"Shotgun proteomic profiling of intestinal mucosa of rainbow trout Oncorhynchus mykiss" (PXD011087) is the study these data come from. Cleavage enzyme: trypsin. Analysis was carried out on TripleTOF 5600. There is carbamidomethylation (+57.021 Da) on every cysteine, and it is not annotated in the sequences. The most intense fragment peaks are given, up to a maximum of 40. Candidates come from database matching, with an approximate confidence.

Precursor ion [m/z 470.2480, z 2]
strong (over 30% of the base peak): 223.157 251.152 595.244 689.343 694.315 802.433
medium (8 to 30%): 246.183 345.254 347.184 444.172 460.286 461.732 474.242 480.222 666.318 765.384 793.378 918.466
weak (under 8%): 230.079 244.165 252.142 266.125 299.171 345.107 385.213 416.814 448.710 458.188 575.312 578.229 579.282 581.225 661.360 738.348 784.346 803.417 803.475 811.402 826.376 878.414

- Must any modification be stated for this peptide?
  No, there is none to report.

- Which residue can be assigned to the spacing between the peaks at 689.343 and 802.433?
  That is a gap of 113.090, so it matches leucine or isoleucine (L/I) (residue mass 113.084).

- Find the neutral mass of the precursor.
  938.481 Da; that is (m/z − 1.00728) times 2.

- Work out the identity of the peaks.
  a2 = 223.16, internal-ND = 230.08, y2 = 246.18, b2 = 251.15, internal-NDD = 345.11, y3 = 345.25, b3-H2O = 347.18, internal-NDDV = 444.17, internal-INDD = 458.19, precursor-NH3^2+ = 461.73, b4 = 480.22, y5 = 575.31, b5-NH3 = 578.23, b5 = 595.24, a6 = 666.32, y6 = 689.34, b6 = 694.32, b7 = 793.38, y7 = 802.43

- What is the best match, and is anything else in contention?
  HINDDVVK (firm, 99%)

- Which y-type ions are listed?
  y2, y3, y5, y6 and y7.